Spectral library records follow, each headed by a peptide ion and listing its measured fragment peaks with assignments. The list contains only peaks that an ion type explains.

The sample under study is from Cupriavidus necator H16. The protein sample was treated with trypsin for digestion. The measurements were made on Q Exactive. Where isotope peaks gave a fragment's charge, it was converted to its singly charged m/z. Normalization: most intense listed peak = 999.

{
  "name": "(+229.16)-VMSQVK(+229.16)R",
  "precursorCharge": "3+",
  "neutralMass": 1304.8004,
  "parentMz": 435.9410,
  "peakList": [[101.072,37,"immonium Q"],[104.054,29,"immonium M"],[112.088,46,"immonium R-NH3"],[158.093,32,"y1-NH3"],[175.120,196,"y1"],[230.172,278,"cleaved tag"],[301.245,41,"a1"],[329.241,94,"b1"],[460.281,69,"b2"],[515.352,56,"y2-NH3"],[529.304,23,"b3-H2O"],[547.313,54,"b3"],[614.421,23,"y3-NH3"],[647.378,15,"a4"],[657.360,14,"b4-H2O"],[675.372,66,"b4"],[829.510,15,"y5-NH3"],[846.538,26,"y5"],[960.552,21,"y6-NH3"],[977.580,89,"y6"],[1103.708,27,"a6"],[1131.698,50,"b6"],[1305.815,999,"parent"]]
}
Match probability: 0.98

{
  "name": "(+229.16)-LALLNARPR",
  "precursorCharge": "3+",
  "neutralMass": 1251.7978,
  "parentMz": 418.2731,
  "peakList": [[112.088,72,"immonium R-NH3"],[157.134,32,"internal AL-CO"],[158.093,46,"y1-NH3"],[175.120,225,"y1"],[185.130,27,"internal AL"],[230.172,301,"cleaved tag"],[255.147,69,"y2-NH3"],[272.173,136,"y2"],[315.261,112,"a1"],[343.256,253,"b1"],[386.298,28,"a2"],[414.294,352,"b2"],[482.286,75,"y4-NH3"],[499.313,51,"y4"],[499.383,38,"a3"],[527.378,318,"b3"],[596.329,220,"y5-NH3"],[613.355,47,"y5"],[640.462,49,"b4"],[709.413,73,"y6-NH3"],[726.440,48,"y6"],[754.514,24,"b5"],[822.497,28,"y7-NH3"],[839.524,44,"y7"],[893.535,57,"y8-NH3"],[910.562,148,"y8"],[981.648,25,"b7"],[1252.812,999,"parent"]]
}
Match probability: 0.99

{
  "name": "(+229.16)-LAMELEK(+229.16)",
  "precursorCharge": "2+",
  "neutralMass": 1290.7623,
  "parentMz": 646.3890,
  "peakList": [[104.054,14,"immonium M"],[230.172,552,"cleaved tag"],[315.261,128,"a1"],[332.129,12,"internal AME"],[343.256,182,"b1"],[376.278,189,"y1"],[386.298,26,"a2"],[414.294,141,"b2"],[505.319,57,"y2"],[517.340,12,"a3"],[545.334,63,"b3"],[618.405,81,"y3"],[674.377,127,"b4"],[729.435,10,"y4-H2O"],[747.447,52,"y4"],[787.463,60,"b5"],[878.488,71,"y5"],[916.502,62,"b6"],[949.524,120,"y6"],[1291.774,999,"parent"]]
}
Match probability: 0.99

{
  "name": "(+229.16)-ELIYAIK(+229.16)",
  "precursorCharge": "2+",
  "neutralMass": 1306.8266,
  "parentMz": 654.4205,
  "peakList": [[102.056,23,"immonium E"],[136.077,67,"immonium Y"],[230.172,575,"cleaved tag"],[331.220,148,"a1"],[359.215,377,"b1"],[376.278,484,"y1"],[444.304,87,"a2"],[472.299,332,"b2"],[489.362,151,"y2"],[557.388,60,"a3"],[560.399,156,"y3"],[585.383,260,"b3"],[720.452,35,"a4"],[723.462,237,"y4"],[748.447,170,"b4"],[819.484,184,"b5"],[836.547,96,"y5"],[932.569,72,"b6"],[949.631,66,"y6"],[1307.839,999,"parent"]]
}
Match probability: 0.99

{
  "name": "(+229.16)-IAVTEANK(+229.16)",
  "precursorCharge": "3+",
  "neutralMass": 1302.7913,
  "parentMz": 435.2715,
  "peakList": [[102.056,424,"immonium E"],[203.104,64,"internal TE-CO"],[213.088,48,"internal TE-H2O"],[230.171,877,"cleaved tag"],[231.099,66,"internal TE"],[315.261,152,"a1"],[376.277,509,"y1"],[386.298,77,"a2"],[414.293,999,"b2"],[429.268,265,"parent-H2O+++"],[473.294,162,"y2-NH3"],[485.367,109,"a3"],[490.321,572,"y2"],[513.361,634,"b3"],[544.328,42,"y3-NH3"],[561.357,341,"y3"],[596.399,512,"b4-H2O"],[614.409,282,"b4"],[672.389,49,"y4-H2O"],[690.399,70,"y4"],[715.458,73,"a5"],[725.441,75,"b5-H2O"],[743.451,210,"b5"]]
}
Match probability: 0.99